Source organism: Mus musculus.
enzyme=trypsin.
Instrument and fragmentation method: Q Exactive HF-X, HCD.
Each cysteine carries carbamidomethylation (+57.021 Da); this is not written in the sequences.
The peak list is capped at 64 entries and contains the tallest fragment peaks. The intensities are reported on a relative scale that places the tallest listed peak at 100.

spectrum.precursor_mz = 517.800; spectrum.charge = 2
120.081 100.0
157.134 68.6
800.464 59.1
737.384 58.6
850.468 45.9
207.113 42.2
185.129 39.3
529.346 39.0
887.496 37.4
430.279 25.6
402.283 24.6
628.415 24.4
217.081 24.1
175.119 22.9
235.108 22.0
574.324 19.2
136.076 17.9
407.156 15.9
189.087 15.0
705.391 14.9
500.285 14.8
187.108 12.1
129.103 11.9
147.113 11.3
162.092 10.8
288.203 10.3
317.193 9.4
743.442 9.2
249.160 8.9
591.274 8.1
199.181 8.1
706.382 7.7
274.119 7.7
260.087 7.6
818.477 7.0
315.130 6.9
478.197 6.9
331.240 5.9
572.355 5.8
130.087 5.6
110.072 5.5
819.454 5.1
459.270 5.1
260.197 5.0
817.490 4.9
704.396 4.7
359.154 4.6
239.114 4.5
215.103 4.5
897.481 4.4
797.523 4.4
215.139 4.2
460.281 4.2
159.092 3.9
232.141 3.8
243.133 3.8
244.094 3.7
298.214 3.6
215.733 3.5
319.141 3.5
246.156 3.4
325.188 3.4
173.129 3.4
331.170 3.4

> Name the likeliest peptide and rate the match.
#1 ALIDSGFAIK [confident]

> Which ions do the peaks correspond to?
120.08 immonium F, 129.10 y1-H2O, 130.09 y1-NH3, 147.11 y1, 157.13 a2, 185.13 b2, 260.09 int DSG, 260.20 y2, 298.21 b3, 407.16 int DSGF, 737.38 y7, 850.47 y8

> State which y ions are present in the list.
y1, y2, y7 and y8.

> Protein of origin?
Tudor domain-containing protein 1 (Tdrd1, Q99MV1), residues 661 to 670.

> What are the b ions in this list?
b2 and b3.

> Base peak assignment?
m/z 120.081 is labelled immonium F, which refers to the immonium ion of phenylalanine.